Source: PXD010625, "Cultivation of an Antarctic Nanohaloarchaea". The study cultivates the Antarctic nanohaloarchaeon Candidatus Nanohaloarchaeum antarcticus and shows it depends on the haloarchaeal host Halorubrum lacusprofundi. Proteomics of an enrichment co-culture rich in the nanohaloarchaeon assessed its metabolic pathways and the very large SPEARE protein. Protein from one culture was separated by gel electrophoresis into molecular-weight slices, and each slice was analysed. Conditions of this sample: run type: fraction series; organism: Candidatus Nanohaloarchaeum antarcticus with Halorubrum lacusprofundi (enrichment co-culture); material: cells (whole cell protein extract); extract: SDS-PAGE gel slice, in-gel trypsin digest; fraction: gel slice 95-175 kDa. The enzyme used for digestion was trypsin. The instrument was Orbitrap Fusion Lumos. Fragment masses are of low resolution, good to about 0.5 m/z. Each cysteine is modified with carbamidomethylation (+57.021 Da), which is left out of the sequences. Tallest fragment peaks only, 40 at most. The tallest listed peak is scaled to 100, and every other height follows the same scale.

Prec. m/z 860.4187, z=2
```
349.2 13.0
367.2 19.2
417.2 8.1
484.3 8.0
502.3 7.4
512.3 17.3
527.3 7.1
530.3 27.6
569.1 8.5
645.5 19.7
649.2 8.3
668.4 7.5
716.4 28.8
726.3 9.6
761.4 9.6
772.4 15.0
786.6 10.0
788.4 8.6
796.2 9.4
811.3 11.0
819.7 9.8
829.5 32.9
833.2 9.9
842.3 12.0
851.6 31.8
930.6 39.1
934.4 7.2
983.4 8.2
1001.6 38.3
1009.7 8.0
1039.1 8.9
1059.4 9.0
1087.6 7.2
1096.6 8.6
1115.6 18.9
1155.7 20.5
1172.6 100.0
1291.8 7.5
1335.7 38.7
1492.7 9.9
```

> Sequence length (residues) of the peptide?
Peptide length = 16 residues.

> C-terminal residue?
R, arginine.

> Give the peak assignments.
y3 417.2
y5 645.5
y6 716.4
y7 829.5
y8 930.6
y9 1001.6
y10 1115.6
y11 1172.6
y12 1335.7
y12++ 668.4
y15++ 796.2
y4-H2O 512.3
y11-NH3 1155.7
b4-H2O 367.2
b8-H2O 772.4
b5-H2O or y4 530.3
parent-H2O++ 851.6

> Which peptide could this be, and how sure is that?
EPGTYGNATLADINQR
Conf.: confident